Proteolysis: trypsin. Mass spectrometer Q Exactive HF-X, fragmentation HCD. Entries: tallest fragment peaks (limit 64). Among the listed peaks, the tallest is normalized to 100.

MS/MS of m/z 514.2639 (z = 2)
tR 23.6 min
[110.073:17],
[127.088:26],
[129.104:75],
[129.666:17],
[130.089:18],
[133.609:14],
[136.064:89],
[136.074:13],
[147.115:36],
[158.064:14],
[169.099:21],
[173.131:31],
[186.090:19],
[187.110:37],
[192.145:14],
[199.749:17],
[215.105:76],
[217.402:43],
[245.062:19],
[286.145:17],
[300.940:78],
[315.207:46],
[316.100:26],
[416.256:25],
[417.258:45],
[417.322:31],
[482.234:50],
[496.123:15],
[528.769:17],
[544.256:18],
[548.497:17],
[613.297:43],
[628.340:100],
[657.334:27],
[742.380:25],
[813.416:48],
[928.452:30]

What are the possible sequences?
1. VDANPDTPAK, almost certain

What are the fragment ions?
y1 147.115, y3 315.207, y4 416.256, y6 628.340, y7 742.380, y8 813.416, y9 928.452, b2 215.105, b3 286.145, y1-H2O 129.104, y1-NH3 130.089, a2 187.110, internal PDTPA 482.234